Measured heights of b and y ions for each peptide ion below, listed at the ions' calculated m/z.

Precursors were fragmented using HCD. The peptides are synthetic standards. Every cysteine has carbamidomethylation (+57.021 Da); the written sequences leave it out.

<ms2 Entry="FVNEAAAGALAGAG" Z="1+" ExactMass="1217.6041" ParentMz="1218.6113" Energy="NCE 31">
<peaks>
<peak moz="831.400" ab="100" assignment="b9"/>
<peak moz="760.362" ab="57" assignment="b8"/>
<peak moz="632.304" ab="55" assignment="b6"/>
<peak moz="561.267" ab="43" assignment="b5"/>
<peak moz="703.341" ab="35" assignment="b7"/>
<peak moz="490.230" ab="30" assignment="b4"/>
<peak moz="361.187" ab="25" assignment="b3"/>
<peak moz="944.484" ab="25" assignment="b10"/>
<peak moz="247.144" ab="10" assignment="b2"/>
<peak moz="1072.542" ab="10" assignment="b12"/>
<peak moz="275.135" ab="7" assignment="y4"/>
</peaks>
</ms2>

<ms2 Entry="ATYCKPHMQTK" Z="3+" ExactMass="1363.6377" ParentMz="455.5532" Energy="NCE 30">
<peaks>
<peak moz="741.371" ab="100" assignment="y6"/>
<peak moz="596.784" ab="84" assignment="y9^2"/>
<peak moz="515.252" ab="69" assignment="y8^2"/>
<peak moz="647.308" ab="34" assignment="y10^2"/>
<peak moz="173.092" ab="25" assignment="b2"/>
<peak moz="507.260" ab="22" assignment="y4"/>
<peak moz="869.466" ab="21" assignment="y7"/>
<peak moz="248.160" ab="14" assignment="y2"/>
<peak moz="644.318" ab="14" assignment="y5"/>
<peak moz="1029.497" ab="10" assignment="y8"/>
<peak moz="147.113" ab="8" assignment="y1"/>
<peak moz="435.237" ab="8" assignment="y7^2"/>
<peak moz="371.189" ab="7" assignment="y6^2"/>
<peak moz="376.219" ab="6" assignment="y3"/>
<peak moz="322.663" ab="3" assignment="y5^2"/>
<peak moz="559.250" ab="1" assignment="b9^2"/>
</peaks>
</ms2>

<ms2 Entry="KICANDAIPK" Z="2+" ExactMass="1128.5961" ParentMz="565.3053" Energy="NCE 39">
<peaks>
<peak moz="244.166" ab="100" assignment="y2"/>
<peak moz="147.113" ab="29" assignment="y1"/>
<peak moz="702.324" ab="19" assignment="b6"/>
<peak moz="773.361" ab="12" assignment="b7"/>
<peak moz="886.445" ab="4" assignment="b8"/>
<peak moz="888.424" ab="4" assignment="y8"/>
<peak moz="242.186" ab="3" assignment="b2"/>
<peak moz="357.250" ab="3" assignment="y3"/>
<peak moz="402.217" ab="3" assignment="b3"/>
<peak moz="473.254" ab="3" assignment="b4"/>
<peak moz="587.297" ab="3" assignment="b5"/>
<peak moz="351.666" ab="2" assignment="b6^2"/>
<peak moz="428.287" ab="1" assignment="y4"/>
<peak moz="1001.508" ab="1" assignment="y9"/>
</peaks>
</ms2>

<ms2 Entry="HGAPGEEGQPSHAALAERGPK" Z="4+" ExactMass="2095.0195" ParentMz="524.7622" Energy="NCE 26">
<peaks>
<peak moz="617.339" ab="100" assignment="y12^2"/>
<peak moz="549.242" ab="24" assignment="b6"/>
<peak moz="709.879" ab="20" assignment="y14^2"/>
<peak moz="678.284" ab="15" assignment="b7"/>
<peak moz="411.895" ab="14" assignment="y12^3"/>
<peak moz="420.199" ab="12" assignment="b5"/>
<peak moz="266.125" ab="8" assignment="b3"/>
<peak moz="339.646" ab="8" assignment="b7^2"/>
<peak moz="368.156" ab="8" assignment="b8^2"/>
<peak moz="275.124" ab="6" assignment="b6^2"/>
<peak moz="610.975" ab="6" assignment="y18^3"/>
<peak moz="735.306" ab="6" assignment="b8"/>
<peak moz="774.400" ab="6" assignment="y15^2"/>
<peak moz="568.812" ab="4" assignment="y11^2"/>
<peak moz="681.368" ab="4" assignment="y13^2"/>
<peak moz="863.364" ab="4" assignment="b9"/>
<peak moz="473.588" ab="3" assignment="y14^3"/>
<peak moz="516.602" ab="2" assignment="y15^3"/>
<peak moz="657.368" ab="2" assignment="y6"/>
<peak moz="841.489" ab="2" assignment="y8"/>
<peak moz="147.113" ab="1" assignment="y1"/>
<peak moz="195.088" ab="1" assignment="b2"/>
<peak moz="363.178" ab="1" assignment="b4"/>
<peak moz="867.432" ab="1" assignment="y17^2"/>
<peak moz="912.526" ab="1" assignment="y9"/>
</peaks>
</ms2>

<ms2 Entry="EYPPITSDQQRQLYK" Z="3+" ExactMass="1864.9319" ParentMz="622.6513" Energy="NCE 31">
<peaks>
<peak moz="738.894" ab="100" assignment="y12^2"/>
<peak moz="787.420" ab="81" assignment="y13^2"/>
<peak moz="633.826" ab="26" assignment="y10^2"/>
<peak moz="690.367" ab="16" assignment="y11^2"/>
<peak moz="147.113" ab="6" assignment="y1"/>
<peak moz="293.113" ab="6" assignment="b2"/>
<peak moz="310.176" ab="6" assignment="y2"/>
<peak moz="482.272" ab="6" assignment="y7^2"/>
<peak moz="583.302" ab="4" assignment="y9^2"/>
<peak moz="1266.644" ab="4" assignment="y10"/>
<peak moz="963.537" ab="3" assignment="y7"/>
<peak moz="1165.596" ab="1" assignment="y9"/>
</peaks>
</ms2>

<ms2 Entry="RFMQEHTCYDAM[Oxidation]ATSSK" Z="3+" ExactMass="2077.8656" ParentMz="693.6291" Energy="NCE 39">
<peaks>
<peak moz="692.318" ab="100" assignment="b5"/>
<peak moz="684.777" ab="90" assignment="b10^2"/>
<peak moz="147.113" ab="63" assignment="y1"/>
<peak moz="234.145" ab="49" assignment="y2"/>
<peak moz="563.276" ab="37" assignment="b4"/>
<peak moz="720.295" ab="34" assignment="b11^2"/>
<peak moz="415.192" ab="31" assignment="b6^2"/>
<peak moz="545.732" ab="31" assignment="b8^2"/>
<peak moz="321.177" ab="28" assignment="y3"/>
<peak moz="435.217" ab="28" assignment="b3"/>
<peak moz="465.716" ab="28" assignment="b7^2"/>
<peak moz="829.377" ab="27" assignment="b6"/>
<peak moz="422.225" ab="22" assignment="y4"/>
<peak moz="493.262" ab="18" assignment="y5"/>
<peak moz="627.263" ab="9" assignment="b9^2"/>
</peaks>
</ms2>